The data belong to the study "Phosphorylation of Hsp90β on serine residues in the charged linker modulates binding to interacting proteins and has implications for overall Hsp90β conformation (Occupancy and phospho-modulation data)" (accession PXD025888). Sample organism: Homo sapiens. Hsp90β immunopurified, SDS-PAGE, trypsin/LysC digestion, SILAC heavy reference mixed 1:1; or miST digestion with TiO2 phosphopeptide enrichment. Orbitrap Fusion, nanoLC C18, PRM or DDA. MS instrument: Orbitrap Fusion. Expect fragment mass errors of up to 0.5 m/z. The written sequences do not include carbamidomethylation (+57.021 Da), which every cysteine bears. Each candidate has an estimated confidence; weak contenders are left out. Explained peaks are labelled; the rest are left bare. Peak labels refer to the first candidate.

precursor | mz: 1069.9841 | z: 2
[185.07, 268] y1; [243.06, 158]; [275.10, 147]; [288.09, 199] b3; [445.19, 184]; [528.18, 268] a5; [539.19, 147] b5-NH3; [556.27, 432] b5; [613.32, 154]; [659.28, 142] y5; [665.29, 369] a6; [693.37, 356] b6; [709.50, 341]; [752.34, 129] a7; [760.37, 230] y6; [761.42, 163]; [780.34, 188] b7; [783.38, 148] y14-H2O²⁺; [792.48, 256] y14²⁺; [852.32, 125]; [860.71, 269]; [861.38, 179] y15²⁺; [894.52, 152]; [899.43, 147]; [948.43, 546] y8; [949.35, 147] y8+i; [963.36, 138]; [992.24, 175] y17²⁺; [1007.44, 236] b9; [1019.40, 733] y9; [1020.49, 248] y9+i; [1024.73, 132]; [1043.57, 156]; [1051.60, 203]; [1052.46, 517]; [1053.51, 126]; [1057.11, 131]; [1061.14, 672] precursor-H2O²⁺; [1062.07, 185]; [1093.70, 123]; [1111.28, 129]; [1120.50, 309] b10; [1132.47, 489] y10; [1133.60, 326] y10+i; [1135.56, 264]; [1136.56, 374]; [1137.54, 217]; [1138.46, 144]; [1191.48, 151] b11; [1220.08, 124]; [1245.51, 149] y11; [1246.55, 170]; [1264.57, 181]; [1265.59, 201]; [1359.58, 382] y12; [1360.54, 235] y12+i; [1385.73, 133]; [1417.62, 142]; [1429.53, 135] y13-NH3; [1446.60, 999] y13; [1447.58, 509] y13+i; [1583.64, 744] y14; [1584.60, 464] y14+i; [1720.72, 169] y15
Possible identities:
- GVMMHHSNLIAGMTGQCER(+10)	0.99
Error: +0.9 ppm | Share of listed intensity explained: 66% | Cleavages seen: 13 of 18 | Source protein: Long-chain-fatty-acid--CoA ligase 4 (ACSL4, O60488) | Position in protein: 287-305 | Order taken from the database: G1-V2, G12-M13, G15-E18